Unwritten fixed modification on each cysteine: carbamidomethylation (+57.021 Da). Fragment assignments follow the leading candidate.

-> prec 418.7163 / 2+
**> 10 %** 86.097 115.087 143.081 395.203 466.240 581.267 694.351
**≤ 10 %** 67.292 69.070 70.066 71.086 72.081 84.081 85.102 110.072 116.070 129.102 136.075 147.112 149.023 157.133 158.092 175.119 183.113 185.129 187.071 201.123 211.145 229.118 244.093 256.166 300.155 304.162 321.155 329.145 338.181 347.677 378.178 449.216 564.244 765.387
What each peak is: y1+ +R 175.119; y2+ +Y 338.181; y3+ +G 395.203; y4+ +A 466.240; y5+ +D 581.267; y6+ +I 694.351; y6++ 347.677; y7+ +A 765.387; b2+ +AA 143.081; b3+ +I 256.166; y1-NH3+ 158.092; y2-NH3+ 321.155; y3-NH3+ 378.178; y4-NH3+ 449.216; y5-NH3+ 564.244; a2+ 115.087; int. AI-CO 157.133; int. AI 185.129; int. DA 187.071; int. ID-CO 201.123; int. ID 229.118; int. DAG 244.093; int. AID 300.155; Imm-L/I 86.097; Imm-Y 136.075
Peptide: AAIDAGYR (confident)
Chemical formula: C36H57N11O12
Theoretical neutral mass: 835.4188 Da
Precursor mass error: -0.9 ppm

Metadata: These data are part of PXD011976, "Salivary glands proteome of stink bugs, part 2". Taxon: Nezara viridula. Sample conditions: material: salivary glands; sex and stage: mature female; extract: soluble protein extract, trypsin digest. Protein digestion was performed with trypsin. Acquisition was done on Q Exactive Plus.